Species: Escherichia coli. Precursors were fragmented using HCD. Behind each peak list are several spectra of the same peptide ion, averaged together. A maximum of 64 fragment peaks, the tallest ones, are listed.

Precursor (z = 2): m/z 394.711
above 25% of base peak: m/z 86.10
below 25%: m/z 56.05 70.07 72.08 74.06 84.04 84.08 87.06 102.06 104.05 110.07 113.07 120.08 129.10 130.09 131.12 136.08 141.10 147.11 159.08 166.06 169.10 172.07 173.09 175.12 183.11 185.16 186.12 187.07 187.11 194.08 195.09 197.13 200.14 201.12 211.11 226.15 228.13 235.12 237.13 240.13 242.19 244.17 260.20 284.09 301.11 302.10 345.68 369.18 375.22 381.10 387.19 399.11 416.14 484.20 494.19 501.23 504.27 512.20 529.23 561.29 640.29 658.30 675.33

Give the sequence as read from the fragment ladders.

The precursor sits at m/z 394.711 with charge 2+, so the neutral mass is 787.407 Da.

y-ion ladder, read starting at the C-terminus, from H2O plus a proton (19.018):
y1 147.11: +128.09 = K
y2 260.20: +113.09 = L/I
y3 375.22: +115.02 = D
y4 504.27: +129.05 = E
y5 561.29: +57.02 = G
y6 675.33: +114.04 = N
Interval from the last y ion to the full peptide (MH+): 113.08 = L/I

From a start of one proton (1.007), the b ions read from the N-terminal end:
b2 228.13: +227.12 = a gap that could be A + R, or L/I + N, or Q + V
b? 529.23: +301.10 = a gap that could be D + W
What remains between the final b ion and the whole peptide (MH+, less water)? 241.17 = a gap that could be K + L/I

The peptide LNGEDLK is the match, with a theoretical mass of 787.408 Da. Caveat: nothing in these steps tells L from I.

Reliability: confident, 99%
Peak annotations: 84.04: Imm-E-H2O, 84.08: Imm-K-NH3, 86.10: Imm-L/I, 87.06: Imm-N, 102.06: Imm-E, 129.10: y_1-H2O+, 130.09: y_1-NH3+, 147.11: y_1+, 159.08: int GE-CO, 172.07: int NG, 187.07: int GE, 200.14: a_2+, 211.11: b_2-NH3+, 228.13: b_2+, 242.19: y_2-H2O+, 260.20: y_2+, 284.09: int GED-H2O, 301.11: int NGE, 302.10: int GED, 375.22: y_3+, 416.14: int NGED, 501.23: a_5+, 504.27: y_4+, 512.20: b_5-NH3+, 529.23: b_5+, 561.29: y_5+, 658.30: y_6-NH3+, 675.33: y_6+